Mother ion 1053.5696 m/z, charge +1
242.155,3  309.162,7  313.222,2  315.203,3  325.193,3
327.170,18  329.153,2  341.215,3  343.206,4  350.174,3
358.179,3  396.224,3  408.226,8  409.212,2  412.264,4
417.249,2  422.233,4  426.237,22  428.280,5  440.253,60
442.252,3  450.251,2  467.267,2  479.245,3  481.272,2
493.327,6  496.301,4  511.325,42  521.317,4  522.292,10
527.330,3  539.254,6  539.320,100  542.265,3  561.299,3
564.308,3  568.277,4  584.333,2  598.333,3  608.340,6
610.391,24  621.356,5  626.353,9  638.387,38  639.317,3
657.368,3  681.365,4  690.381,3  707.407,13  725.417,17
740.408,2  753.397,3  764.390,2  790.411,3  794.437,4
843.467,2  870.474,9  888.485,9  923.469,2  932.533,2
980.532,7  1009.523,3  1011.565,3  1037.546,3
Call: VPTQLVSYF (confidence 99%)
PTMs: none
Elemental formula: C51H76N10O14
Precursor error: +7.7 ppm
Intensity explained: 75%
Bonds covered: 5 of 8
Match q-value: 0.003
Protein: Copine-1 (CPNE1, Q99829)
Position in protein: 505-513
Organism: Homo sapiens
Residues whose order the peaks leave open: V1-Q4
Ion assignments:
242.155,3[int. QL]  309.162,7[int. PTQ-H2O]  313.222,2[?]  315.203,3[?]  325.193,3[?]
327.170,18[int. PTQ]  329.153,2[y2]  341.215,3[int. QLV]  343.206,4[?]  350.174,3[int. VSY]
358.179,3[?]  396.224,3[?]  408.226,8[b4-H2O]  409.212,2[b4-NH3]  412.264,4[?]
417.249,2[?]  422.233,4[?]  426.237,22[b4]  428.280,5[?]  440.253,60[int. PTQL]
442.252,3[?]  450.251,2[?]  467.267,2[?]  479.245,3[?]  481.272,2[?]
493.327,6[?]  496.301,4[?]  511.325,42[a5]  521.317,4[b5-H2O]  522.292,10[b5-NH3]
527.330,3[?]  539.254,6[?]  539.320,100[b5]  542.265,3[?]  561.299,3[?]
564.308,3[?]  568.277,4[?]  584.333,2[?]  598.333,3[?]  608.340,6[?]
610.391,24[a6]  621.356,5[b6-NH3]  626.353,9[int. PTQLVS]  638.387,38[b6]  639.317,3[?]
657.368,3[?]  681.365,4[?]  690.381,3[?]  707.407,13[b7-H2O]  725.417,17[b7]
740.408,2[?]  753.397,3[?]  764.390,2[?]  790.411,3[?]  794.437,4[?]
843.467,2[?]  870.474,9[b8-H2O]  888.485,9[b8]  923.469,2[?]  932.533,2[?]
980.532,7[?]  1009.523,3[?]  1011.565,3[?]  1037.546,3[?]

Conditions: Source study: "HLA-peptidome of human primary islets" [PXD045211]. Sample: Homo sapiens. Sample conditions: material: pancreatic islets; clinical group: non-diabetic donor; treatment: none (untreated); extract: HLA class I-bound peptides (W6/32 immunoprecipitation). Which protease was used? None; the peptides were measured undigested. The peptides were measured on timsTOF SCP.